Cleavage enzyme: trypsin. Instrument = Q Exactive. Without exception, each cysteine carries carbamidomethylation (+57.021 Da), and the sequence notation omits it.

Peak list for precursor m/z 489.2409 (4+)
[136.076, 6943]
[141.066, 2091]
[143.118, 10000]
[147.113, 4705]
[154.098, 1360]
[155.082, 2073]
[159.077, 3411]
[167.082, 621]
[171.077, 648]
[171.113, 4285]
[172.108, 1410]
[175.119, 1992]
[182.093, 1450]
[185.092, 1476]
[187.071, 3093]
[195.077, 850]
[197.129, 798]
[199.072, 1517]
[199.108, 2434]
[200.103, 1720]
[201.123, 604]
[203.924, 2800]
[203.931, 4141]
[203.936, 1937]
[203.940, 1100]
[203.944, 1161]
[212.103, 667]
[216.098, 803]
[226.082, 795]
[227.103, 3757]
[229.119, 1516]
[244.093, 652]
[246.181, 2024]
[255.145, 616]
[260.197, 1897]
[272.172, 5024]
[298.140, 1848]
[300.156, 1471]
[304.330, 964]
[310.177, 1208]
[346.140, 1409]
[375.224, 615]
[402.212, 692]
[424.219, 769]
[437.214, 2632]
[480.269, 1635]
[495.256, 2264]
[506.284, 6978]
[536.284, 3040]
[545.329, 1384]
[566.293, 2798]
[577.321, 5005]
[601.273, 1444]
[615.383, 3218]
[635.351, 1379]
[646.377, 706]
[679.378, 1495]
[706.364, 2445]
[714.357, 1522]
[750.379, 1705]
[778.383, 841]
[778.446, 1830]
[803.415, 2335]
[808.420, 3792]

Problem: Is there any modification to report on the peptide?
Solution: Negative.

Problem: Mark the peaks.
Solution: 175.119 -> y1 +R; 272.172 -> y2 +P; 506.284 -> y4 +PH; 577.321 -> y5 +A; 706.364 -> y6 +E; 803.415 -> y7 +P; 402.212 -> y7^2; 187.071 -> b2 +AD; 300.156 -> b3 +I; 437.214 -> b4 +H; 536.284 -> b5 +V; 635.351 -> b6 +V; 750.379 -> b7 +D; 255.145 -> y2-NH3; 159.077 -> a2; 298.140 -> internal PEA

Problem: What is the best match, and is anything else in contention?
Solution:
- ADIHVVDTGENPEAPHPR, 99%
Likely co-fragmented peptide: AVELAANYK/2 at m/z 489.77, with 147.113 -> y1; 171.113 -> b2; 310.177 -> y2; 424.219 -> y3; 495.256 -> y4; 566.293 -> y5; 679.378 -> y6; 808.420 -> y7